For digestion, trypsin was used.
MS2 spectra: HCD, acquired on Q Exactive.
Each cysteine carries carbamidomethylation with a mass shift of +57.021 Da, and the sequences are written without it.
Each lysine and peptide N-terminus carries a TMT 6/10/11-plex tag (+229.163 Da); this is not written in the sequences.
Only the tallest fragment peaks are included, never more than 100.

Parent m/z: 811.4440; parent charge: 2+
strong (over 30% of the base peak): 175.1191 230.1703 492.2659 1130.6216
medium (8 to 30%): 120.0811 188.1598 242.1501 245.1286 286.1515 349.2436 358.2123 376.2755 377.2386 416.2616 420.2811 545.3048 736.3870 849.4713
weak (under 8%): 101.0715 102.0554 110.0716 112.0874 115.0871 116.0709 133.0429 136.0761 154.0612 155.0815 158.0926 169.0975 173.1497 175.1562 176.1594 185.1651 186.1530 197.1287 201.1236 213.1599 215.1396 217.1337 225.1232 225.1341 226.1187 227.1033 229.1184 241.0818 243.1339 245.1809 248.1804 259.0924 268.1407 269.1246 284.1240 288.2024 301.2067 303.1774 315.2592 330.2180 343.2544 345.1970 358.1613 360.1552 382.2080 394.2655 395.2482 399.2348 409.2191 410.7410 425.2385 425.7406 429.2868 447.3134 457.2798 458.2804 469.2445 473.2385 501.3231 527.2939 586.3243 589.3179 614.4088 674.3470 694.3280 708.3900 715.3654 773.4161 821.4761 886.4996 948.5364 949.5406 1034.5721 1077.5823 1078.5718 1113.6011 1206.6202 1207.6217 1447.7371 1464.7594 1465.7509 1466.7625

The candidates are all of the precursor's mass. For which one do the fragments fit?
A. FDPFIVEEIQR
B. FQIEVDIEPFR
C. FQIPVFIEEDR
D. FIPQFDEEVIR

Answer: A, FDPFIVEEIQR.

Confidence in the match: 0.99
Fragment matches: y1 175.1191, y2 303.1774, y3 416.2616, y4 545.3048, y5 674.3470, y6 773.4161, y7 886.4996, y9 1130.6216, b1 377.2386, b2 492.2659, b3 589.3179, b4 736.3870, b5 849.4713, b6 948.5364, b7 1077.5823, b8 1206.6202, y1-NH3 158.0926, y2-NH3 286.1515, y3-NH3 399.2348, y4-H2O 527.2939, y9-NH3 1113.6011, a1 349.2436, a4 708.3900, a5 821.4761, internal IV-CO 185.1651, internal VE-CO 201.1236, internal IV 213.1599, internal EI-CO 215.1396, internal PF-CO 217.1337, internal EI-H2O 225.1232, internal VE 229.1184, internal EE-H2O 241.0818, internal IQ 242.1501, internal EI 243.1339, internal PF 245.1286, internal EE 259.0924, internal VEE 358.1613, internal PFI 358.2123, internal DPF 360.1552, internal PFIV 457.2798, internal DPFI 473.2385, internal PFIVE 586.3243, internal PFIVEE 715.3654, immonium Q 101.0715, immonium E 102.0554, immonium R-NH3 112.0874, immonium F 120.0811, whole tag 230.1703, b6 iso1 949.5406, b8 iso1 1207.6217